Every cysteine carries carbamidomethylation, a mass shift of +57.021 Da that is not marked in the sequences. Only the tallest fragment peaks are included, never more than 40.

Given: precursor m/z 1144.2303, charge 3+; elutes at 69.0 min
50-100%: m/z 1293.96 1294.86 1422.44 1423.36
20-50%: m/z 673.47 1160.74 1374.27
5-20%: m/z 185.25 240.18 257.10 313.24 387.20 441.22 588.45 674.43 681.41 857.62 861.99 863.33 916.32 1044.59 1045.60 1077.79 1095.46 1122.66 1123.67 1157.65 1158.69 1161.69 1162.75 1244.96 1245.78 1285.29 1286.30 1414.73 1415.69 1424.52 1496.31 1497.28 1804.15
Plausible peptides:
  ALQQFPCPPSHWLFGHIQELQQDQELQR (90%)
Chemical formula: C154H228N44O44S
Backbone bonds with an ion: 10 of 27
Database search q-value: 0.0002
Organism: Homo sapiens
Precursor neutral mass: 3429.669 Da
Stretches of unproven order: A1-L2, P6-C7, P9-I17, Q18-E19, Q21-D23, Q24-R28
Peak identities:
185.25 b2
313.24 b3
441.22 b4
588.45 b5
673.47 y5
674.43 y5 13C
916.32 y7 or y22+++
1044.59 y8
1045.60 y8 13C
1157.65 y9
1158.69 y9 13C
1244.96 y20++
1293.96 y21++
1414.73 y11
1415.69 y11 13C
1422.44 y23++

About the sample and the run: In terms of species, the sample is from Homo sapiens. Tissue lysed in T-PER, FASP tryptic digestion, high-pH reversed-phase tip fractionation into 6 fractions; nanoLC (C18, 78 min gradient) on Orbitrap Fusion, label-free DDA with HCD and ion-trap MS2. The protease used was trypsin. Spectra from Orbitrap Fusion, fragmentation method HCD. Fragment m/z values are accurate only to about 0.5.